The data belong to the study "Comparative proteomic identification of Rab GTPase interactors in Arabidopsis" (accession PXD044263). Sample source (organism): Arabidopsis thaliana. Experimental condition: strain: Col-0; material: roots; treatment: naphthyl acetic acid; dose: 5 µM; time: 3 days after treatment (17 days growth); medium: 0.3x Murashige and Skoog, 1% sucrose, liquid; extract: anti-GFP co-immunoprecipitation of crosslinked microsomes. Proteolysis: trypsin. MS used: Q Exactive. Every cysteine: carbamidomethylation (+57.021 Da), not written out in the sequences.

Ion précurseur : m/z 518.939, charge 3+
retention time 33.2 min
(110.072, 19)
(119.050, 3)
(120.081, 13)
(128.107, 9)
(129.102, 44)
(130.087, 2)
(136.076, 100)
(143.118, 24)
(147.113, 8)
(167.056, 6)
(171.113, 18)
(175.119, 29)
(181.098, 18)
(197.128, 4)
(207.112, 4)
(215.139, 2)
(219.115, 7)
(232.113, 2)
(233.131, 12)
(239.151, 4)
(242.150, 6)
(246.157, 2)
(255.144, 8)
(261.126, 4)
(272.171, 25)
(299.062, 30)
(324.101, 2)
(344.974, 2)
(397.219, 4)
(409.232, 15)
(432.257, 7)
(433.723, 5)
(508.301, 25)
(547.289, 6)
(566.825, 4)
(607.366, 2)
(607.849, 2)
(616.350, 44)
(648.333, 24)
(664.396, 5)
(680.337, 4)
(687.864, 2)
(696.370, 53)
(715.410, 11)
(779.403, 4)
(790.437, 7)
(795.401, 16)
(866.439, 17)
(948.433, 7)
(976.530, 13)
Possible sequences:
1. YCVRPNTGVVHPR (99%)
Modified residues: only the fixed ones | Chemical formula: C67H107N23O18S | Theoretical neutral mass: 1553.7885 Da | Bond coverage: 10 of 12 | Residues the ladder does not order: P5-T7
Peak identities:
(110.072, 19) "H immonium"
(119.050, 3) "?"
(120.081, 13) "?"
(128.107, 9) "?"
(129.102, 44) "?"
(130.087, 2) "?"
(136.076, 100) "Y immonium"
(143.118, 24) "?"
(147.113, 8) "?"
(167.056, 6) "?"
(171.113, 18) "?"
(175.119, 29) "y1"
(181.098, 18) "?"
(197.128, 4) "?"
(207.112, 4) "?"
(215.139, 2) "?"
(219.115, 7) "?"
(232.113, 2) "?"
(233.131, 12) "?"
(239.151, 4) "?"
(242.150, 6) "?"
(246.157, 2) "?"
(255.144, 8) "y2-NH3"
(261.126, 4) "?"
(272.171, 25) "y2"
(299.062, 30) "?"
(324.101, 2) "b2"
(344.974, 2) "?"
(397.219, 4) "?"
(409.232, 15) "y3"
(432.257, 7) "?"
(433.723, 5) "?"
(508.301, 25) "y4"
(547.289, 6) "?"
(566.825, 4) "y10++"
(607.366, 2) "y5"
(607.849, 2) "y11-NH3++"
(616.350, 44) "y11++"
(648.333, 24) "?"
(664.396, 5) "y6"
(680.337, 4) "?"
(687.864, 2) "y12-NH3++"
(696.370, 53) "y12++"
(715.410, 11) "?"
(779.403, 4) "?"
(790.437, 7) "?"
(795.401, 16) "?"
(866.439, 17) "?"
(948.433, 7) "b8"
(976.530, 13) "y9"
Apparently also in the isolation window: GLAFTDKER, charge 2, m/z 518.78; its peaks: b2 171.11, b3 242.15, y3 432.26, y5 648.33, y6 795.40, y7 866.44